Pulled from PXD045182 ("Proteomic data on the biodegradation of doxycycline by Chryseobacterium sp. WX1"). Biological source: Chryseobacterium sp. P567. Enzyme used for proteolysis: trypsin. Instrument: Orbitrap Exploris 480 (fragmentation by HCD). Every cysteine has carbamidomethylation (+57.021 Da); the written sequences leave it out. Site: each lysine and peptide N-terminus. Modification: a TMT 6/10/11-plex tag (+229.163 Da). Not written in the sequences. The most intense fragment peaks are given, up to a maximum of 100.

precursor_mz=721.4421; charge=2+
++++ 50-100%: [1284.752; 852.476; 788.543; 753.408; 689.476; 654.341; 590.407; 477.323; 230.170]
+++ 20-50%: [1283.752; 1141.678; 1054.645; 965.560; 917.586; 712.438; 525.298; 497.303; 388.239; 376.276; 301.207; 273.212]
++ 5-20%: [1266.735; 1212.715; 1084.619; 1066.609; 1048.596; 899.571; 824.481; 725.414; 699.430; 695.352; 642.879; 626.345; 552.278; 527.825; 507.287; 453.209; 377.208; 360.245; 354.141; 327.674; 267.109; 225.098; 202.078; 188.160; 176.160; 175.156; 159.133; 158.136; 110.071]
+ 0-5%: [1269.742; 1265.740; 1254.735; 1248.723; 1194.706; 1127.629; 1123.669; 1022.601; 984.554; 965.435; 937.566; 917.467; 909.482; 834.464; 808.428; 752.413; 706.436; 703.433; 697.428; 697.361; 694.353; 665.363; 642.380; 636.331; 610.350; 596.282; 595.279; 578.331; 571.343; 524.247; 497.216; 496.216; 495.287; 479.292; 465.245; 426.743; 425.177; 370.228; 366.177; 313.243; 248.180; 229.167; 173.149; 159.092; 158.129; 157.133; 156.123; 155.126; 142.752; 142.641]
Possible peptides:
1. ASHEVVITK, probability 99%
Modifications: only the fixed ones
Chemical formula: C59[13C]8H114N14[15N]2O18
Error: -0.7 ppm
Explained intensity: 76%
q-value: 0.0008
Neutral mass: 1440.870 Da
Stretches of unproven order: none
Assigned peaks: 110.071 imm(H); 225.098 int(SH); 230.170 tag ion; 267.109 int(HE); 273.212 a1; 301.207 b1; 327.674 b4++; 354.141 int(SHE); 360.245 a2; 366.177 int(HEV); 370.228 b2-H2O; 376.276 y1; 377.208 b5++; 388.239 b2; 426.743 b6++; 453.209 int(SHEV); 465.245 int(HEVV); 477.323 y2; 497.303 a3; 507.287 b3-H2O; 525.298 b3; 527.825 y7++; 571.343 y8++; 590.407 y3; 626.345 a4; 636.331 b4-H2O; 654.341 b4; 689.476 y4; 712.438 precursor-H2O++; 725.414 a5; 753.408 b5; 788.543 y5; 824.481 a6; 834.464 b6-H2O; 852.476 b6; 899.571 y6-H2O; 917.586 y6; 937.566 a7; 965.560 b7; 1048.596 b8-H2O; 1054.645 y7; 1066.609 b8; 1123.669 y8-H2O; 1141.678 y8